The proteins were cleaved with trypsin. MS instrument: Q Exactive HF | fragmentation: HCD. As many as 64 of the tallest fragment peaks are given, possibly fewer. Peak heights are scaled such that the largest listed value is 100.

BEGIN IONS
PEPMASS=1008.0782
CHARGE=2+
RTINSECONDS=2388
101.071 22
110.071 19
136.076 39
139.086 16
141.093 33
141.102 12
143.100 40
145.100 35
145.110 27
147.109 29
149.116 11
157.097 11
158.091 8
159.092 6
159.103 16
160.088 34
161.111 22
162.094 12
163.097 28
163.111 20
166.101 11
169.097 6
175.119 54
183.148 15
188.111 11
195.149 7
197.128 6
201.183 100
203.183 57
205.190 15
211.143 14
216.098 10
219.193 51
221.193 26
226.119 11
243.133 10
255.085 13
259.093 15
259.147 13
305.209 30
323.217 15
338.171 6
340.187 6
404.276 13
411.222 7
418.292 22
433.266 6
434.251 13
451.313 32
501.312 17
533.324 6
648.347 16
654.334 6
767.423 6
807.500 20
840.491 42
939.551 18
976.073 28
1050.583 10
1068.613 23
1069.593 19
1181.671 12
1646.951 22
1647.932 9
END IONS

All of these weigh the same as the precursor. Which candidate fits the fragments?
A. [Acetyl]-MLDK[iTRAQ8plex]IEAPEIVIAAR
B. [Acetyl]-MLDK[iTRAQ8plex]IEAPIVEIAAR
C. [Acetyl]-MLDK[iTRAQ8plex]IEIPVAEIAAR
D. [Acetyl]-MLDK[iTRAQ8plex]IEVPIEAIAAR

D ([Acetyl]-MLDK[iTRAQ8plex]IEVPIEAIAAR).

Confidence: very high, 99%
What each peak is: 158.091 (y1-17) | 175.119 (y1) | 259.147 (a2) | 305.209 (whole tag) | 501.312 (y5) | 807.500 (y12^2+) | 840.491 (y8) | 939.551 (y9) | 1050.583 (y10-18) | 1068.613 (y10) | 1181.671 (y11)